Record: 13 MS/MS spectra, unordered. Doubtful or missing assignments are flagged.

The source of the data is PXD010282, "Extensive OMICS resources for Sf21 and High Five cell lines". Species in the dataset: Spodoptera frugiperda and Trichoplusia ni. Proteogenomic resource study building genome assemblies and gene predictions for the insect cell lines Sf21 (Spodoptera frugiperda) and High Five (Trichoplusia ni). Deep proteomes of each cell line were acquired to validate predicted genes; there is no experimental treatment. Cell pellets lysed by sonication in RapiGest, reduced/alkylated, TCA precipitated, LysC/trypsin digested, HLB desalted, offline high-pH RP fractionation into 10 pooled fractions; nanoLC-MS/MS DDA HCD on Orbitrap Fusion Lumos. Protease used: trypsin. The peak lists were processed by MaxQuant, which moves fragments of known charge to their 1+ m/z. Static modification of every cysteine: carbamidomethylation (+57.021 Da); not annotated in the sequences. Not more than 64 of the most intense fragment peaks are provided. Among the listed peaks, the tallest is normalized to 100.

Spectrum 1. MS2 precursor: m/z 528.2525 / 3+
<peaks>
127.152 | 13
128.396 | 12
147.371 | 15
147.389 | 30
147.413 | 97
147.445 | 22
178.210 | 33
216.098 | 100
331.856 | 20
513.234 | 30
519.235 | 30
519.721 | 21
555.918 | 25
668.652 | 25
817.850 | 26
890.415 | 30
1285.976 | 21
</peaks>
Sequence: not identified

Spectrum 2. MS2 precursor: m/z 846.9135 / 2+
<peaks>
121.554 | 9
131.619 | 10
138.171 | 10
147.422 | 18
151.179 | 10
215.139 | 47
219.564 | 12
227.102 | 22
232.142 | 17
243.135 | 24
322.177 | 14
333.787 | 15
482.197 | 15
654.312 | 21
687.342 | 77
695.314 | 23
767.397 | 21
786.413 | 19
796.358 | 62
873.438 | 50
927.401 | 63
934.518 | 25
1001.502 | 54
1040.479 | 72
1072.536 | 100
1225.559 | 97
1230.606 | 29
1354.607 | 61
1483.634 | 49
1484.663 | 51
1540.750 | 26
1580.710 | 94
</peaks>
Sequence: no peptide assigned

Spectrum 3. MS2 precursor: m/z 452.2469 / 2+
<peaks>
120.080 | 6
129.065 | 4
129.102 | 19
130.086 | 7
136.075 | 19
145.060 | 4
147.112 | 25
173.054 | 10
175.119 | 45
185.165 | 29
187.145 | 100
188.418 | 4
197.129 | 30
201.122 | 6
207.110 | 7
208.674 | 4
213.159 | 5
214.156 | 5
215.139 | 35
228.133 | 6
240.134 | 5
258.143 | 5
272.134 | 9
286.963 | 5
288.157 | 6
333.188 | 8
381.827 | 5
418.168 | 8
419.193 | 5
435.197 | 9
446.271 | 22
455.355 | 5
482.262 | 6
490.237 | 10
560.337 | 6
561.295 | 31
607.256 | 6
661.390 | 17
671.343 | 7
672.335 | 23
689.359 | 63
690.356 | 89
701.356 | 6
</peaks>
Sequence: unassigned

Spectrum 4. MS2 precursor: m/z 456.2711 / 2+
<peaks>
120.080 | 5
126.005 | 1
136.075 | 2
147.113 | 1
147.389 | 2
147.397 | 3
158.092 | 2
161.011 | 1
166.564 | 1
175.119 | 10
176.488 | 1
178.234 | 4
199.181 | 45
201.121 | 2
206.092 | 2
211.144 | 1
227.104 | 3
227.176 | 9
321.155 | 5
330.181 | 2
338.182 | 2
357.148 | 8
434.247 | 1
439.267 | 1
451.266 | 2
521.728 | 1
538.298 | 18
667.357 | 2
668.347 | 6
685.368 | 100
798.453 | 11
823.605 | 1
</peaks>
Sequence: LIFSLYR
Confidence: probable, 95%
Modified residues: none
Monoisotopic mass: 910.5276 Da
Explained intensity: 85%
Cleavages seen: 6 of 6
Ions assigned:
* 120.080 = imm F
* 136.075 = imm Y
* 158.092 = y1-NH3
* 175.119 = y1
* 199.181 = a2
* 227.176 = b2
* 321.155 = y2-NH3
* 338.182 = y2
* 451.266 = y3
* 538.298 = y4
* 667.357 = y5-H2O
* 668.347 = y5-NH3
* 685.368 = y5
* 798.453 = y6

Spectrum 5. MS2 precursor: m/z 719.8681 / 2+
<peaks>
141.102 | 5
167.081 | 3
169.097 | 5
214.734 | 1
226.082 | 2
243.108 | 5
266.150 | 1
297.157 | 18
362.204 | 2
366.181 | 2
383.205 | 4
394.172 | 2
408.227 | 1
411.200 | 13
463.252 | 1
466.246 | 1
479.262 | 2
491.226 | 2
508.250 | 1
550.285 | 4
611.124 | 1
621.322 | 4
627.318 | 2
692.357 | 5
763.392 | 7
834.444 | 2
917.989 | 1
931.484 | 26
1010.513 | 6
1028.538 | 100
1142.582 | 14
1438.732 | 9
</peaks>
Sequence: unknown

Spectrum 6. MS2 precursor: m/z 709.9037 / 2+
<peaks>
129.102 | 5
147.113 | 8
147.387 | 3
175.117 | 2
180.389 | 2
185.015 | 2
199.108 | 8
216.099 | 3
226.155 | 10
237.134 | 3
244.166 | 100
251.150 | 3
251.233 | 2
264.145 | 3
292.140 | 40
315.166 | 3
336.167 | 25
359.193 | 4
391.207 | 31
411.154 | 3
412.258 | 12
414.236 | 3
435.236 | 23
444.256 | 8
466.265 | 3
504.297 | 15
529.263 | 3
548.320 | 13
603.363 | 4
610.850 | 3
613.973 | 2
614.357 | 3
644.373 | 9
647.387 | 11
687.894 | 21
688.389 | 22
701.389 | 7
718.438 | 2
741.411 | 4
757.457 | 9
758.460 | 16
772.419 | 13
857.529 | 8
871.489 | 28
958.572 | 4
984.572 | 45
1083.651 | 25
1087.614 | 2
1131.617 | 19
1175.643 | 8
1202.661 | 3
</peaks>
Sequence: KSKEVAEQFKPK
Confidence: uncertain, 55%
Ions assigned:
* 129.102 = y1-H2O
* 147.113 = y1
* 199.108 = b2-NH3
* 226.155 = y2-H2O
* 244.166 = y2
* 647.387 = y5
* 701.389 = p-NH3 2+
* 772.419 = b7
* 1175.643 = b10

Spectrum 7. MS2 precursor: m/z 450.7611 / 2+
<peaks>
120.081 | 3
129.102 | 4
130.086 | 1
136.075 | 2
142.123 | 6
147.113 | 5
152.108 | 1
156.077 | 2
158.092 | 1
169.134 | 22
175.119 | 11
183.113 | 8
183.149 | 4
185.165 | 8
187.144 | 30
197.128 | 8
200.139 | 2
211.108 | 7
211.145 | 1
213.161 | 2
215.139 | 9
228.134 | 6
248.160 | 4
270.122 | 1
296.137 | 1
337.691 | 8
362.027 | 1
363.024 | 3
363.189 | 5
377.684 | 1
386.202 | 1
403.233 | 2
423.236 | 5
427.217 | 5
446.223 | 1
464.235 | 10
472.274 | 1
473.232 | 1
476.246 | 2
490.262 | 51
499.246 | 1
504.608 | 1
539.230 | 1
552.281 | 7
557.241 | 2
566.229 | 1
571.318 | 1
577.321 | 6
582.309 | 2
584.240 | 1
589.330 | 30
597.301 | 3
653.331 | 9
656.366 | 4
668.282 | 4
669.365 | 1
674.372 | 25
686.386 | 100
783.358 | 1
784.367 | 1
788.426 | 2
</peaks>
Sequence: LTPVSVER
Confidence: probable, 85%
Modified residues: none
Monoisotopic mass: 899.5076 Da
Explained intensity: 55%
Cleavages seen: 5 of 7
Ions assigned:
* 158.092 = y1-NH3
* 175.119 = y1
* 187.144 = a2
* 197.128 = b2-H2O
* 215.139 = b2
* 386.202 = y3-NH3
* 403.233 = y3
* 473.232 = y4-NH3
* 490.262 = y4
* 571.318 = y5-H2O
* 589.330 = y5
* 669.365 = y6-NH3
* 686.386 = y6

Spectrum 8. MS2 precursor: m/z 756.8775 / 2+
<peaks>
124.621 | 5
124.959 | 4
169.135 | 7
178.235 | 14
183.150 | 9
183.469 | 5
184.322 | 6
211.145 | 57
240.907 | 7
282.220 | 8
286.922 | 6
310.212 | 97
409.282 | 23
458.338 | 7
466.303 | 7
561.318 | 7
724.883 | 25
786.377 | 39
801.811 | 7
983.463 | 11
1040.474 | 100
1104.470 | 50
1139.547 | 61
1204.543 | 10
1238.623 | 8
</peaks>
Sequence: unknown

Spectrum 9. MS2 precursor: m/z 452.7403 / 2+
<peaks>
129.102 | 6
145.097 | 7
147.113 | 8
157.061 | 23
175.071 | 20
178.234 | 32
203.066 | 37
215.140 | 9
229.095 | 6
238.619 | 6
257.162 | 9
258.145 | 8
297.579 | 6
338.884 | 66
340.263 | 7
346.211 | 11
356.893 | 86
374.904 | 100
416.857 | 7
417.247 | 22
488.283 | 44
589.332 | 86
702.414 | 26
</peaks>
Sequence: SDLTAAAQK
Confidence: secure, 98%
Modified residues: none
Monoisotopic mass: 903.4662 Da
Explained intensity: 45%
Cleavages seen: 6 of 8
Organism: Trichoplusia ni
Ions assigned:
* 129.102 = y1-H2O
* 147.113 = y1
* 175.071 = a2
* 203.066 = b2
* 215.140 = internal LT
* 257.162 = y2-H2O
* 258.145 = y2-NH3
* 346.211 = y3
* 417.247 = y4
* 488.283 = y5
* 589.332 = y6
* 702.414 = y7

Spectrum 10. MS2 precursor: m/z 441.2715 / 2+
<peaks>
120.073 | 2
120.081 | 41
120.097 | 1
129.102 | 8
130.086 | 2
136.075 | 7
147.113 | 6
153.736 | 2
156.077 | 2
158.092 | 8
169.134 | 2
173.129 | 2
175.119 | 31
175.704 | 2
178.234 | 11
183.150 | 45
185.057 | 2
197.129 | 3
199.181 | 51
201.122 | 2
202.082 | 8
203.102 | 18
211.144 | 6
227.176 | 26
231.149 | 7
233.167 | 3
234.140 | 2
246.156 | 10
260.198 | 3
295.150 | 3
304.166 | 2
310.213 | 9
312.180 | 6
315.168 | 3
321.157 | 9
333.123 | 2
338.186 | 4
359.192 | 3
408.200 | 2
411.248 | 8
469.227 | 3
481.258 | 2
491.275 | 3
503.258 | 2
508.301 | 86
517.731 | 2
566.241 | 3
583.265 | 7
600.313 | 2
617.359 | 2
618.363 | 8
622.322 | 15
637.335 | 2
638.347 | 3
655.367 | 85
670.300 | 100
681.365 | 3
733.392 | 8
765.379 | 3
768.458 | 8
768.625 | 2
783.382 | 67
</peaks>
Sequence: LIFPVHR
Confidence: probable, 95%
Modified residues: none
Monoisotopic mass: 880.5283 Da
Explained intensity: 47%
Cleavages seen: 6 of 6
Ions assigned:
* 120.081 = imm F
* 158.092 = y1-NH3
* 169.134 = internal PV-CO
* 175.119 = y1
* 197.129 = internal PV
* 199.181 = a2
* 227.176 = b2
* 295.150 = y2-NH3
* 312.180 = y2
* 411.248 = y3
* 481.258 = internal FPVH
* 491.275 = y4-NH3
* 508.301 = y4
* 638.347 = y5-NH3
* 655.367 = y5
* 768.458 = y6

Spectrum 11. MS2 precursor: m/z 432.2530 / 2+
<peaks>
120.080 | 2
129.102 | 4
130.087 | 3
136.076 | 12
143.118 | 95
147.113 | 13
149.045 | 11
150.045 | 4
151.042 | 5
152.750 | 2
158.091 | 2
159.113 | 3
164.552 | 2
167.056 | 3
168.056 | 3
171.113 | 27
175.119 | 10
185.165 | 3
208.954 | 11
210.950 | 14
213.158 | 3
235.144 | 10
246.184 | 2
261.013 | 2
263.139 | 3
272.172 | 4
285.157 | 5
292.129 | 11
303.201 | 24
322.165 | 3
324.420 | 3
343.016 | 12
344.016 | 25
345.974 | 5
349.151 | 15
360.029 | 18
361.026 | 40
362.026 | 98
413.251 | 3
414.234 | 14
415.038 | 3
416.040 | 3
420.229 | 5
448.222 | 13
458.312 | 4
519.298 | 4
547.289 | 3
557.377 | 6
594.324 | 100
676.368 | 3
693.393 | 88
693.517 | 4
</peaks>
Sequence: GLVYQGVK
Confidence: favoured, 75%
Ions assigned:
* 129.102 = y1-H2O
* 130.087 = y1-NH3
* 136.076 = imm Y
* 143.118 = a2
* 147.113 = y1
* 171.113 = b2
* 185.165 = internal LV-CO
* 213.158 = internal LV
* 235.144 = internal VY-CO
* 246.184 = y2
* 263.139 = internal VY
* 285.157 = internal QGV
* 292.129 = internal YQ
* 303.201 = y3
* 349.151 = internal YQG
* 413.251 = y4-H2O
* 414.234 = y4-NH3
* 448.222 = internal VYQG
* 594.324 = y5
* 676.368 = y6-NH3
* 693.393 = y6

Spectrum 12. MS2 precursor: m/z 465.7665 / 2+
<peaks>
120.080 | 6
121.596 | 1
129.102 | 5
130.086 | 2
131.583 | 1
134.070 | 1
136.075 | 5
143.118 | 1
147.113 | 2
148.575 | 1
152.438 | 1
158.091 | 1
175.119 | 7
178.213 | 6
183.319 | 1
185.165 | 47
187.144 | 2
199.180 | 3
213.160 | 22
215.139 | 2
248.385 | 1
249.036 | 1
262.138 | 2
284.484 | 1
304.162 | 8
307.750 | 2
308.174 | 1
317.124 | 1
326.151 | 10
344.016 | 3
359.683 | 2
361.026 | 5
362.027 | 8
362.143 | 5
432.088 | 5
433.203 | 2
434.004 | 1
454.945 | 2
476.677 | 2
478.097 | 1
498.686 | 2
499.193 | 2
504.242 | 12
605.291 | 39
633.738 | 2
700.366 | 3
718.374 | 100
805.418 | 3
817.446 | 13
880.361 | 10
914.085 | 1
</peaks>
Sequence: LVLTAEER
Confidence: secure, 99%
Modified residues: none
Monoisotopic mass: 929.5182 Da
Explained intensity: 70%
Cleavages seen: 7 of 7
Ions assigned:
* 158.091 = y1-NH3
* 175.119 = y1
* 185.165 = a2
* 187.144 = internal LT-CO
* 213.160 = b2
* 215.139 = internal LT
* 304.162 = y2
* 433.203 = y3
* 504.242 = y4
* 605.291 = y5
* 700.366 = y6-H2O
* 718.374 = y6
* 817.446 = y7

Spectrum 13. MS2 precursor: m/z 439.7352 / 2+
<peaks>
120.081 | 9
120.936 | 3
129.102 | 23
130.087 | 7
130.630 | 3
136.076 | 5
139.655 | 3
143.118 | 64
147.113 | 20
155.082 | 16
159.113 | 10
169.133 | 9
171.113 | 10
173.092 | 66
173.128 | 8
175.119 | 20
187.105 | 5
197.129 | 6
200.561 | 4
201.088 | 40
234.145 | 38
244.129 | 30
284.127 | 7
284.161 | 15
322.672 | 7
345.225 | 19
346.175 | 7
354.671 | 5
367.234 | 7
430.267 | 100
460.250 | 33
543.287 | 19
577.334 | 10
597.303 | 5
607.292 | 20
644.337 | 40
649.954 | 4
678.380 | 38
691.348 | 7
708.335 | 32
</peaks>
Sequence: AETFPVSK
Confidence: probable, 90%
Modified residues: none
Monoisotopic mass: 877.4545 Da
Explained intensity: 51%
Cleavages seen: 5 of 7
Organism: Trichoplusia ni
Ions assigned:
* 120.081 = imm F
* 129.102 = y1-H2O
* 130.087 = y1-NH3
* 147.113 = y1
* 169.133 = internal PV-CO
* 173.092 = a2
* 197.129 = internal PV
* 201.088 = b2
* 234.145 = y2
* 284.127 = b3-H2O
* 284.161 = internal PVS
* 346.175 = internal TFP
* 430.267 = y4
* 577.334 = y5
* 678.380 = y6